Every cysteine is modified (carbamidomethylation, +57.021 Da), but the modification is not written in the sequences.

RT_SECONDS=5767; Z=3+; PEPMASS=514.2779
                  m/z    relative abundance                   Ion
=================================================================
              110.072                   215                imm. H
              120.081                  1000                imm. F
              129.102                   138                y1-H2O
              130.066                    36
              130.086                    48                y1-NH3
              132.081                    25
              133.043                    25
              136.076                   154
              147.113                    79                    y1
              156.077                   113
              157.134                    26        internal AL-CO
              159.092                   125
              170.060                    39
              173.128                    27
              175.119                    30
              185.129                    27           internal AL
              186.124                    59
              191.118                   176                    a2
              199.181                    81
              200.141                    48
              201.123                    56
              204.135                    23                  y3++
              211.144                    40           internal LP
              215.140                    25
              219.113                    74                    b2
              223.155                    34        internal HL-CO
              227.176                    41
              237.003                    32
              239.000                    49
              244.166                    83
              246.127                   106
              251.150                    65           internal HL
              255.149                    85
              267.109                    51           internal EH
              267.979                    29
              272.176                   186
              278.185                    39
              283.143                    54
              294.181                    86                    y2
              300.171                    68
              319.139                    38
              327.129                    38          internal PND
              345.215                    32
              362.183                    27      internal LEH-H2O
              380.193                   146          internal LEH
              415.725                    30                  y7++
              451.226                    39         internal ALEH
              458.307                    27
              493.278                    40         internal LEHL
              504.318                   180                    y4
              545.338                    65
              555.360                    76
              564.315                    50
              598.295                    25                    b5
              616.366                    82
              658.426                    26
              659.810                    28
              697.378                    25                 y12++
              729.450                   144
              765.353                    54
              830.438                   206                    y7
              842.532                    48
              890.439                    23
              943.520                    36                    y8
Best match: FALEHLPNDPLFK
ID confidence: 99%
Mods: none; Monoisotopic mass: 1539.8086 Da; From protein: Citrate synthase (NEMVEDRAFT_v1g82156, A7RI62); Position in protein: 331-343; Taxon: Nematostella vectensis

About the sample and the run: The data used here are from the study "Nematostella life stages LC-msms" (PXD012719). The sample was obtained from Nematostella vectensis. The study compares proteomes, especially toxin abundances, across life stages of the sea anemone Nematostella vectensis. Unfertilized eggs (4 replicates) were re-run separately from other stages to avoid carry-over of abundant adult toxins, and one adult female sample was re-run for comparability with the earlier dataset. Digestion was done with trypsin. Fragmentation: HCD; instrument: Q Exactive.